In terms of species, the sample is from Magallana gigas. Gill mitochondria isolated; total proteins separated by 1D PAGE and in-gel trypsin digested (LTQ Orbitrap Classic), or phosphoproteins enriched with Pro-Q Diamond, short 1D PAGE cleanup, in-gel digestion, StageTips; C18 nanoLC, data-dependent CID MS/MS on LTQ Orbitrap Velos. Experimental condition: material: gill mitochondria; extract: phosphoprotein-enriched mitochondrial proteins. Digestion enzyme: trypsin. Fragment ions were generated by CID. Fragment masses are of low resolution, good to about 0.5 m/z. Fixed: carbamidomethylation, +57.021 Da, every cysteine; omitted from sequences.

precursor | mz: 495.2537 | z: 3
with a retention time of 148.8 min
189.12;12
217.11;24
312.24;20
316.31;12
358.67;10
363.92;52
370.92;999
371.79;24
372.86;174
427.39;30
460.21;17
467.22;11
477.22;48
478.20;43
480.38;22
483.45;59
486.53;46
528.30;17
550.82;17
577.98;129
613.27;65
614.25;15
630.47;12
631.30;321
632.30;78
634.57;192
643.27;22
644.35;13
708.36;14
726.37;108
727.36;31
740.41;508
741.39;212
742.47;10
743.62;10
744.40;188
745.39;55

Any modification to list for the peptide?
No, nothing to report.

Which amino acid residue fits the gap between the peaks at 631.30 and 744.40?
For a gap of 113.10, the match is leucine or isoleucine (L/I), with residue mass 113.08.

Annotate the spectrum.
b2: 217.11
b7-18(2+): 363.92
y5(2+): 370.92
b7(2+): 372.86
y6(2+): 427.39
y3: 480.38
y9(2+): 577.98
b6-18: 613.27
b6-18+i: 614.25
b6: 631.30
b6+i: 632.30
y10(2+): 634.57
y4: 643.27
b7-18: 726.37
b7-18+i: 727.36
y5: 740.41
y5+i: 741.39
b7: 744.40
b7+i: 745.39

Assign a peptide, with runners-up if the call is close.
DTLTEALPYFWK - confident